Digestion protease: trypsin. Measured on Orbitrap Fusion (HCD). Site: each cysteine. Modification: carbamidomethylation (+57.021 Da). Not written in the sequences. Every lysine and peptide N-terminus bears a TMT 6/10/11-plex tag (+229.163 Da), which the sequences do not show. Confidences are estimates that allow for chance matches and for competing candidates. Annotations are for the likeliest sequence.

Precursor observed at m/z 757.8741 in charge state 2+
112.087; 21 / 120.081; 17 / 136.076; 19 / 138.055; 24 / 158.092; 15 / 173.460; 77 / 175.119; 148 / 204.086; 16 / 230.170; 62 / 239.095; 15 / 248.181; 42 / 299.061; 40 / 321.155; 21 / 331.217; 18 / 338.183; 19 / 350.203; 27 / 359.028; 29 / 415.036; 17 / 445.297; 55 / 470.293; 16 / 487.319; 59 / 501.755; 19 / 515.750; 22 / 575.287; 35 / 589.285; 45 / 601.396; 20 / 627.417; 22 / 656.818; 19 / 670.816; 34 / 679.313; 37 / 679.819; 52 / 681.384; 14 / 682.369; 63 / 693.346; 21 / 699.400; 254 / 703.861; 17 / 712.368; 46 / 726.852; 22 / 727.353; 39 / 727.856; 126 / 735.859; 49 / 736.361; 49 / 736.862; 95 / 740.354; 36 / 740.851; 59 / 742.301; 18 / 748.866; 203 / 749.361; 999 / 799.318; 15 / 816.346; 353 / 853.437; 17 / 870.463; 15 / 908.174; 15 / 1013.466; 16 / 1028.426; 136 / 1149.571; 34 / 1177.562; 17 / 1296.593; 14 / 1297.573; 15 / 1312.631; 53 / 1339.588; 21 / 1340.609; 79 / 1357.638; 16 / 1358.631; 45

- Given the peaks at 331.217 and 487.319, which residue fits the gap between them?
  Here the gap is 156.102, a match for arginine (R) with its residue mass of 156.101.

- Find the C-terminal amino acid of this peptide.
  Arginine, i.e. R.

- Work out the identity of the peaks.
  * 112.087 = immonium R-NH3
* 120.081 = immonium F
* 136.076 = immonium Y
* 158.092 = y1-NH3
* 175.119 = y1
* 230.170 = cleaved tag
* 321.155 = y2-NH3
* 331.217 = b1
* 338.183 = y2
* 470.293 = b2-NH3
* 487.319 = b2
* 515.750 = b7 2+
* 589.285 = b8 2+
* 670.816 = b9 2+
* 681.384 = b4-H2O
* 682.369 = b4-NH3
* 699.400 = b4
* 742.301 = y5-NH3
* 748.866 = precursor-H2O 2+
* 749.361 = precursor-NH3 2+
* 799.318 = y6-NH3
* 816.346 = y6
* 853.437 = b6-NH3
* 870.463 = b6
* 1013.466 = b7-NH3
* 1028.426 = y8
* 1149.571 = a8
* 1177.562 = b8

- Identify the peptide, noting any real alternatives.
  TRPDGNCFYR
Conf.: very strong, 99%

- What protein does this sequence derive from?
  Ubiquitin thioesterase OTUB1 (OTUB1, Q96FW1), residues 85 to 94.

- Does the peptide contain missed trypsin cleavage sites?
  Missed cleavages: none.